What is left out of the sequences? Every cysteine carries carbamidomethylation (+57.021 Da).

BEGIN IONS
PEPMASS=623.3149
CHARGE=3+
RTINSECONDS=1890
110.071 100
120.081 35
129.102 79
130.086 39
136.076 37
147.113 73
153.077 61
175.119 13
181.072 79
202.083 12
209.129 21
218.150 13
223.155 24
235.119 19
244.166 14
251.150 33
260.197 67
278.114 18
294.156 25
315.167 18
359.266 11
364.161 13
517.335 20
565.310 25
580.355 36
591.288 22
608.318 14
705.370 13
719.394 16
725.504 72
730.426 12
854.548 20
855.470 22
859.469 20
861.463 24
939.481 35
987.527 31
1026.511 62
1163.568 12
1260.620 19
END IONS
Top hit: [Carbamyl]-HLSNLPHSGYSDSAVLK - 0.99
PTMs: carbamylation on the N-terminus
Formula: C81H126N24O27
Monoisotopic mass: 1866.9224 Da
Precursor error: +0.2 ppm
Bonds covered: 11 of 16
Observed mass: 1866.923 Da
Identified fragments: H immonium 110.071, y1-H2O 129.102, y1-NH3 130.086, Y immonium 136.076, y1 147.113, a1 153.077, b1 181.072, internal SN 202.083, internal PH 235.119, y2 260.197, b2 294.156, internal LSN 315.167, y3 359.266, y5 517.335, b5-NH3 591.288, b5 608.318, b6 705.370, y7 719.394, y9 939.481, y10 1026.511, y11 1163.568, y12 1260.620

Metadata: The sample was prepared from Homo sapiens. Sample conditions: clinical group: histologically normal; time: adult; material: CD4+ T cells; extract: basic reversed-phase peptide fractionation; method: basic reversed-phase fractionation, LTQ Orbitrap Velos; fraction: 08. The fragmentation method was HCD.